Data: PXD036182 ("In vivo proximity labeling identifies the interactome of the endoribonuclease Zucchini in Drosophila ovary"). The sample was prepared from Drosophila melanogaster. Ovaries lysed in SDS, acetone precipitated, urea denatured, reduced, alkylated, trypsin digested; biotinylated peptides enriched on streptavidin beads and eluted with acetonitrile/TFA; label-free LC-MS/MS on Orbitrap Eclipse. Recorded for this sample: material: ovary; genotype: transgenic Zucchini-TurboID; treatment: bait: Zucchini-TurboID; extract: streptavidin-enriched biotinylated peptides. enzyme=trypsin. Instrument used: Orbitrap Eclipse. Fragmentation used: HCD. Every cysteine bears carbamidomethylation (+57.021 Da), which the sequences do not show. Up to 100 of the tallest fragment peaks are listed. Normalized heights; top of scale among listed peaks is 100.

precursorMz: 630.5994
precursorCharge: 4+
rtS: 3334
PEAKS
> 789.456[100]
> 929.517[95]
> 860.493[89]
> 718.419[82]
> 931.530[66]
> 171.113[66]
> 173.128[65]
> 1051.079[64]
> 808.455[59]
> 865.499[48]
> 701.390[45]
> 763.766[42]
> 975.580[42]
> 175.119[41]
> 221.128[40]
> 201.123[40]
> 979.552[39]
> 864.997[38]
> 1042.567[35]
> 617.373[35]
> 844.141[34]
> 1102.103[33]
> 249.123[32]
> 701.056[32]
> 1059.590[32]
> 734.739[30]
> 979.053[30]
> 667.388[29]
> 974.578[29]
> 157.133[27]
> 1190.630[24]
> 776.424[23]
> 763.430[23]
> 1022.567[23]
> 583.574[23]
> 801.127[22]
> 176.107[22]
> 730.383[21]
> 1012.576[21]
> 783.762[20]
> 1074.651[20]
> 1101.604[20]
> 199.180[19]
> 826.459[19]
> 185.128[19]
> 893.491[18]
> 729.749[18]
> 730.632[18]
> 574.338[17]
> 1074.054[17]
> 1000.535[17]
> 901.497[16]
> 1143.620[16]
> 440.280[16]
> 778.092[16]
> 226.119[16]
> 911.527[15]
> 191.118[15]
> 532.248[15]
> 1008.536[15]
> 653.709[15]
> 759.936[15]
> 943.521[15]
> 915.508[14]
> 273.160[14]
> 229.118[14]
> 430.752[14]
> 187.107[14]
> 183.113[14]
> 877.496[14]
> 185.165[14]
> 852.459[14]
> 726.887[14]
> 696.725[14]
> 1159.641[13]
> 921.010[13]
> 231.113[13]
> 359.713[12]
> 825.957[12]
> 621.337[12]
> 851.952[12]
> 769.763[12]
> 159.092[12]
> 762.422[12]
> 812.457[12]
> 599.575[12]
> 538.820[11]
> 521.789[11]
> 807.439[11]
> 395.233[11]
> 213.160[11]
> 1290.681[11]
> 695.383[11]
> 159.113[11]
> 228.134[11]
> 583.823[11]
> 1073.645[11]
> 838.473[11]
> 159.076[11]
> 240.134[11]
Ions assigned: 175.12 is y1 +R; 617.37 is y5; 718.42 is y6 +T; 359.71 is y6++; 789.46 is y7 +A; 395.23 is y7++; 860.49 is y8 +A; 430.75 is y8++; 931.53 is y9 +A; 1059.59 is y10 +Q; 1190.63 is y11 +M; 808.46 is y15++; 865.00 is y16++ +I; 929.52 is y17++ +E; 979.05 is y18++ +V; 1022.57 is y19++ +S; 1051.08 is y20++ +G; 701.06 is y20+++; 1101.60 is y21++ +T; 734.74 is y21+++; 783.76 is y22+++ +F; 807.44 is y23+++ +A; 171.11 is b2 +VA; 701.39 is y6-NH3; 1042.57 is y10-NH3; 521.79 is y10-NH3++; 921.01 is y17-NH3++; 159.08 is int TG; 159.11 is int SV-CO; 185.17 is int IV-CO; 187.11 is int SV; 201.12 is int VE-CO; 213.16 is int IV; 221.13 is int FT-CO; 228.13 is int NL; 229.12 is int VE; 231.11 is int FT-H2O; 249.12 is int FT; 865.50 is y16++ iso1; 979.55 is y18++ iso1; 1102.10 is y21++ iso1
Best candidate: VAFTGSVEIGRIVMQAAATSNLKR [very high]
Molecular formula: C109H187N33O33S | Theoretical neutral mass: 2518.3690 Da | Precursor error: -0.2 ppm | Intensity explained: 57% | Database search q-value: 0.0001